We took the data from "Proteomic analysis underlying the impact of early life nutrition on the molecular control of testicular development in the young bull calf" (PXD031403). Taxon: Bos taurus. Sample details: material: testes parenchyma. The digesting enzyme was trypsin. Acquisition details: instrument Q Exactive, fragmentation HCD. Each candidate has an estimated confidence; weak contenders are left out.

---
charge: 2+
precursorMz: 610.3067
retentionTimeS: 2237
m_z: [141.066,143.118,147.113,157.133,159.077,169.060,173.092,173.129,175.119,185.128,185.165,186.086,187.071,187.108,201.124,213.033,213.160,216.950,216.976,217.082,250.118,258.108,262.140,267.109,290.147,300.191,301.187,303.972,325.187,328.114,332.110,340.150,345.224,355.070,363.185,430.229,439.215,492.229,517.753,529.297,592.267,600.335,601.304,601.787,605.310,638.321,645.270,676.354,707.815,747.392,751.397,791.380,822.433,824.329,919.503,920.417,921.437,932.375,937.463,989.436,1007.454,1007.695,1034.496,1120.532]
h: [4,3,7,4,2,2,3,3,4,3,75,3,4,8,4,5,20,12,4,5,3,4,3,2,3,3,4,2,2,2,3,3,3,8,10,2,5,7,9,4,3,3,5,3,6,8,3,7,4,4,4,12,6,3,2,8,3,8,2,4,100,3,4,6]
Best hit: VISEDALESEK
How sure: high
Molecular formula: C51H86N12O22; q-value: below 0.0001; Protein's organism: Bos taurus; Observed mass: 1218.599 Da
Fragment assignments: 147.11 is y1, 157.13 is internal AL-CO, 159.08 is internal DA-CO, 173.13 is internal IS-CO, 185.13 is internal AL, 185.17 is a2, 187.07 is internal DA, 201.12 is internal IS, 213.16 is b2, 217.08 is internal SE, 300.19 is b3, 332.11 is internal SED, 363.19 is y3, 492.23 is y4, 601.30 is precursor-H2O++, 601.79 is precursor-NH3++, 605.31 is y5, 676.35 is y6, 791.38 is y7, 920.42 is y8, 989.44 is y9-H2O, 1007.45 is y9, 1120.53 is y10